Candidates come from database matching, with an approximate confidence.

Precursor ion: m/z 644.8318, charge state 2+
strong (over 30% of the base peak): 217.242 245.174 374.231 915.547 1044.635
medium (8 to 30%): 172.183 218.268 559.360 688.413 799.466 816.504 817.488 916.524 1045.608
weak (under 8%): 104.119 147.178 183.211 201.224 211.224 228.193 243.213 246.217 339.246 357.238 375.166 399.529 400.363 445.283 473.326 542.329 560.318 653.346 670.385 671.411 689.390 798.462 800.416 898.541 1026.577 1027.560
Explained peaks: -
Suggested sequence: MIEVQEGQNLK (possible, 60%)
Neutral mass: 1287.649 Da

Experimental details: Sample conditions: run type: standard. Precursors were fragmented using HCD. Origin: chemical peptide synthesis.